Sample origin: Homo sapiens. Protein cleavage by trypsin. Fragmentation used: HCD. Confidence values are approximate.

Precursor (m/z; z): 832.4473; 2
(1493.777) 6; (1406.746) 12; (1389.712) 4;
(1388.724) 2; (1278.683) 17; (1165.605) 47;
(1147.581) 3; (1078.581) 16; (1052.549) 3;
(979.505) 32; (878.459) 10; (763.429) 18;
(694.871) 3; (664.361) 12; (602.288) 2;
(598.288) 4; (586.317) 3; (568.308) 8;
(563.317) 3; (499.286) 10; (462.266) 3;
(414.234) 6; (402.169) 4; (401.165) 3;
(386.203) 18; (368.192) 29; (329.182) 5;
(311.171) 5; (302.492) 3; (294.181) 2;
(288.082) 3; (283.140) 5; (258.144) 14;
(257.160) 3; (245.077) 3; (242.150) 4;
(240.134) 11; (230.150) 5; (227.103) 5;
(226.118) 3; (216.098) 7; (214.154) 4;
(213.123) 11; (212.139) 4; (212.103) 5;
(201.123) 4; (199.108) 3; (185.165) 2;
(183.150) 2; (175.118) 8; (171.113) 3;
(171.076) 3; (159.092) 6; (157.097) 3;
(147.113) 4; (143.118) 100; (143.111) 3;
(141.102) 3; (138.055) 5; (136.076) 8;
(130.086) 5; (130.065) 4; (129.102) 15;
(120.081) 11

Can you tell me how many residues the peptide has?
Its length is 15 residues.

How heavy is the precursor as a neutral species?
Take the m/z, subtract 1.00728, multiply what remains by 2, and you get 1662.880 Da.

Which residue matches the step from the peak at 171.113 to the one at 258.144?
The gap equals 87.031 and corresponds to serine (S), which has a residue mass of 87.032.

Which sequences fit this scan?
1. [+57.0215]-LSQLSVTDVTTSSLR (0.85)

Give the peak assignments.
a(1) (143.118) | y(11) (1165.605) | y(9) (979.505) | b(3)-H2O (368.192) | b(3) (386.203) | y(7) (763.429) | y(12) (1278.683) | y(10) (1078.581) | b(2) (258.144) | y(13) (1406.746) | y(6) (664.361) | b(2)-H2O (240.134) | b(4) (499.286) | y(8) (878.459) | y(1) (175.118) | b(5)-H2O (568.308) | internal SQ (216.098) | y(14) (1493.777) | internal SQL-H2O (311.171) | internal SQL (329.182) | a(2) (230.150) | internal QL-CO (214.154) | internal QL (242.150) | internal LS (201.123) | y(13)-NH3 (1389.712) | y(5) (563.317) | b(1) (171.113) | y(13)-H2O^2 (694.871) | y(4) (462.266) | b(5) (586.317) | y(13)-H2O (1388.724)

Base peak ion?
m/z 143.118 is a(1): the first residue (L), charge 1+, minus CO.